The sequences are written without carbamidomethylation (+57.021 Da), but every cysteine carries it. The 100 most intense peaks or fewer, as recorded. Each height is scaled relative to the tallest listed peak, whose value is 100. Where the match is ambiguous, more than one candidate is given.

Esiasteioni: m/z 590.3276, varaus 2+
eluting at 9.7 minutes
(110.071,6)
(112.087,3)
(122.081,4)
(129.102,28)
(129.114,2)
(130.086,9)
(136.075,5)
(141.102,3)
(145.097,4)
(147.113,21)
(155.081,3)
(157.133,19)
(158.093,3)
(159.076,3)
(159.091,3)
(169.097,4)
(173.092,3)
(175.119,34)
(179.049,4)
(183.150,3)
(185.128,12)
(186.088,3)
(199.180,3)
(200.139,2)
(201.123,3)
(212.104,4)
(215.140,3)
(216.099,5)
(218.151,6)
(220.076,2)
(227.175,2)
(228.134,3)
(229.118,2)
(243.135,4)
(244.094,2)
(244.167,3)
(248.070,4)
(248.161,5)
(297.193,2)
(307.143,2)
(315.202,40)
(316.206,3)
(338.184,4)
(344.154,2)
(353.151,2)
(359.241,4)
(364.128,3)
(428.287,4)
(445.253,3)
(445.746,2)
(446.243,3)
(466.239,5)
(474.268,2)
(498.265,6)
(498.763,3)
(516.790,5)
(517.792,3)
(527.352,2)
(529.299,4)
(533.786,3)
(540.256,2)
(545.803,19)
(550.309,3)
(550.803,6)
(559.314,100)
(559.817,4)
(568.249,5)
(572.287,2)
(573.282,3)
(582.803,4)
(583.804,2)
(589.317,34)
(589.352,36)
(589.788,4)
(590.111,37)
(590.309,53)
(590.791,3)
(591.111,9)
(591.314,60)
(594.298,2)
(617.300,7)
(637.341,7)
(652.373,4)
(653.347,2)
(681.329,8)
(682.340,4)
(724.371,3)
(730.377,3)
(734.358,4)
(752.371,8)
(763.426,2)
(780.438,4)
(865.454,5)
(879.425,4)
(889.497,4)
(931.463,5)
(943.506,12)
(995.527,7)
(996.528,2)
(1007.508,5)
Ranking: {"LASQQSHIPAK": 0.99}
Modifications: none
Error: -0.1 ppm
Intensity explained: 27%
Bonds covered: 8 of 10
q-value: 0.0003
Precursor neutral mass: 1178.641 Da
Residues whose order the peaks leave open: S3-Q4, S6-H7
Peak labels:
147.113,y1+ +K
218.151,y2+ +A
315.202,y3+ +P
428.287,y4+ +I
652.373,y6+ +SH
780.438,y7+ +Q
995.527,y9+ +SQ
498.265,y9++
533.786,y10++ +A
185.128,b2+ +LA
752.371,b7+
865.454,b8+ +I
129.102,y1-H2O+
130.086,y1-NH3+
200.139,y2-H2O+
201.123,y2-NH3+
297.193,y3-H2O+
445.746,y8-H2O++
446.243,y8-NH3++
734.358,b7-H2O+
157.133,a2+
244.167,a3+
724.371,a7+
338.184,internal SHI
344.154,internal SQQ
466.239,internal QSHI
110.071,immonium H
316.206,y3+ isotope
498.763,y9++ isotope
996.528,y9+ isotope

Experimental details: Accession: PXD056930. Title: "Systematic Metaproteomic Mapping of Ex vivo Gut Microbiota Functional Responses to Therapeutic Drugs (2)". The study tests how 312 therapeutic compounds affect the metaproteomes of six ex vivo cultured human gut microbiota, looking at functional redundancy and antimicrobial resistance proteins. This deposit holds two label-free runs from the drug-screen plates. Sample details: organism: human gut metagenome; material: feces (ex vivo cultured gut microbiota). Enzymatic digestion was performed using trypsin. Tandem mass spectra were obtained on Orbitrap Exploris 480 by means of HCD fragmentation.